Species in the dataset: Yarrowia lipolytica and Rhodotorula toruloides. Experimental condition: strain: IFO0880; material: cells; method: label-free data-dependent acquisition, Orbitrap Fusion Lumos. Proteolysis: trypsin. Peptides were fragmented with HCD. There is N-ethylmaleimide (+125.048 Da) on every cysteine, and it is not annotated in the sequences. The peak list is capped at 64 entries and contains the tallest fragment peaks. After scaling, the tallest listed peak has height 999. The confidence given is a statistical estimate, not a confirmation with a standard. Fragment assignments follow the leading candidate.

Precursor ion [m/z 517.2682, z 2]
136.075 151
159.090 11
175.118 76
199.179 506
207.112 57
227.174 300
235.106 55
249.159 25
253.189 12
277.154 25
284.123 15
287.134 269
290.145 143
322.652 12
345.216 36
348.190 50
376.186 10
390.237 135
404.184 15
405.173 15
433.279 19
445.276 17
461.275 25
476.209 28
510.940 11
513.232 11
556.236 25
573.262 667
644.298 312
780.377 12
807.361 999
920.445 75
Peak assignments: imm(Y) at 136.075, y1+ at 175.118, a2+ at 199.179, int. YA-CO at 207.112, b2+ at 227.174, int. YA at 235.106, int. LY-CO at 249.159, int. LY at 277.154, int. PAD at 284.123, y5++ at 287.134, y2+ at 290.145, y6++ at 322.652, int. LYA at 348.190, b3+ at 390.237, y7++ at 404.184, y3+ at 405.173, a4+ at 433.279, b4+ at 461.275, y4+ at 476.209, y5-NH3+ at 556.236, y5+ at 573.262, y6+ at 644.298, y7+ at 807.361, y8+ at 920.445
First choice: LLYAPADDR
Conf.: 0.99
Molecular formula: C46H72N12O15
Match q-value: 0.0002
Neutral mass: 1032.522 Da